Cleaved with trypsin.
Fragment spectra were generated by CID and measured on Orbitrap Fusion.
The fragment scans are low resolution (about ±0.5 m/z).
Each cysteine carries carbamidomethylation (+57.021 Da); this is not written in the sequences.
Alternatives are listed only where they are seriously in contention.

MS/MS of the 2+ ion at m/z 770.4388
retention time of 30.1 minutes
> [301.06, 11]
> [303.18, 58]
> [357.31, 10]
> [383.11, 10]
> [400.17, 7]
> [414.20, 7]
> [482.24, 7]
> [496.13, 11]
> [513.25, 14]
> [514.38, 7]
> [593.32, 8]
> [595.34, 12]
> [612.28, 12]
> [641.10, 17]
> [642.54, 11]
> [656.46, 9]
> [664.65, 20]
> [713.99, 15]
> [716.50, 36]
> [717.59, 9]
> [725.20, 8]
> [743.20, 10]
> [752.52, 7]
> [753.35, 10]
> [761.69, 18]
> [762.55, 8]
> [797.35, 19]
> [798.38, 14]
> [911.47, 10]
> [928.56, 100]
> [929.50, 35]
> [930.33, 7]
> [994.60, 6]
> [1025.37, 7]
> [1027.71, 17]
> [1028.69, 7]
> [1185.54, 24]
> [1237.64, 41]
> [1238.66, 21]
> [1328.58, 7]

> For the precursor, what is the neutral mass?
Subtract 1.00728 from the m/z and multiply the result by 2: 1538.863 Da.

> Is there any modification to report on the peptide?
None to report.

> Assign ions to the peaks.
303.18 (y2), 400.17 (y3-H2O), 496.13 (b5-NH3), 513.25 (b5), 595.34 (b6-NH3), 612.28 (b6), 664.65 (y12++), 713.99 (y13++), 716.50 (y6), 717.59 (y6 13C), 761.69 (parent-H2O++), 911.47 (y8-NH3), 928.56 (y8), 929.50 (y8 13C), 994.60 (b10), 1027.71 (y9), 1028.69 (y9 13C), 1237.64 (b12), 1238.66 (b12 13C)

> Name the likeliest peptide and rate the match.
IVNGEVPDGLKDKR (0.99)

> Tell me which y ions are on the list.
y2, y6, y8, y9, y12 and y13.